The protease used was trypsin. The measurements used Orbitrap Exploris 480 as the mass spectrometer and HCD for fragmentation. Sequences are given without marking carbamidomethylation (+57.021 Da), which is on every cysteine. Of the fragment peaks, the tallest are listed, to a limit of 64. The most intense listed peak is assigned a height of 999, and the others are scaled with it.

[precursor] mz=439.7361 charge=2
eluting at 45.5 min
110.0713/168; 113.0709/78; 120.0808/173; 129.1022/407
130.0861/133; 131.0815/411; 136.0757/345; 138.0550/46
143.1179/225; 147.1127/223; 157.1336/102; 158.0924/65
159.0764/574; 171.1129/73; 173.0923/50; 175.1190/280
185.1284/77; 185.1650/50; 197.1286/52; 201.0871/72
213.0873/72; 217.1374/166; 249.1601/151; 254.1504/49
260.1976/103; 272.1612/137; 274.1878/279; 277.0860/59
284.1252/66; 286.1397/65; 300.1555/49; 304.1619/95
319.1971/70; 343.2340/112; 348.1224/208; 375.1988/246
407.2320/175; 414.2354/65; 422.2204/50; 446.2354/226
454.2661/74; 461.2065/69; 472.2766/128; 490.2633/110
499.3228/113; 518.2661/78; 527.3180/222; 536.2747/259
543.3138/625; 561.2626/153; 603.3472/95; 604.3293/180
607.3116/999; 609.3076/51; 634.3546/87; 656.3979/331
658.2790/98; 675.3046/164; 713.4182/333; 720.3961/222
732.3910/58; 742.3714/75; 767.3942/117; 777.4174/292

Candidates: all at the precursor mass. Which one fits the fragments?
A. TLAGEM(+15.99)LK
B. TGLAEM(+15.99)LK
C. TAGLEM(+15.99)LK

Choice B (TGLAEM(+15.99)LK).

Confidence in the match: firm
Fragment ions:
y1-H2O: 129.1022
y1-NH3: 130.0861
a2: 131.0815
y1: 147.1127
b2: 159.0764
b3-H2O: 254.1504
y2: 260.1976
b3: 272.1612
y5 2+: 304.1619
y3-CH4SO: 343.2340
internal AEM(+15.99): 348.1224
y3: 407.2320
internal LAEM(+15.99): 461.2065
y4-CH4SO: 472.2766
y4-H2O: 518.2661
y4: 536.2747
y5-CH4SO: 543.3138
y5: 607.3116
y6-CH4SO: 656.3979
y7-CH4SO: 713.4182
y6: 720.3961
y7: 777.4174